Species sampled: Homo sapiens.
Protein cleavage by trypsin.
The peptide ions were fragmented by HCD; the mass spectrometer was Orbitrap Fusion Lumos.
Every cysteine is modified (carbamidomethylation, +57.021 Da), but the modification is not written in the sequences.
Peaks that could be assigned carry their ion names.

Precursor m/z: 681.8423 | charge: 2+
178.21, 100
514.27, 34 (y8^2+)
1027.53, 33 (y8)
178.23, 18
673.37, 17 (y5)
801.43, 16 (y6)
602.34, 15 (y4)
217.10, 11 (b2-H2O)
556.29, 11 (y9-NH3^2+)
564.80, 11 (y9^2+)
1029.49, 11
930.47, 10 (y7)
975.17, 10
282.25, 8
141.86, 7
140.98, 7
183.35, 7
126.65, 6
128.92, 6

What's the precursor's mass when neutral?
A neutral mass of 1361.670 Da follows from (m/z − 1.00728) × 2.

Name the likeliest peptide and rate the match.
FSTPEQAAK[GG]NR
Chance of being right: 0.99

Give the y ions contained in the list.
y4, y5, y6, y7, y8 and y9.

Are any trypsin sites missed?
Zero missed sites.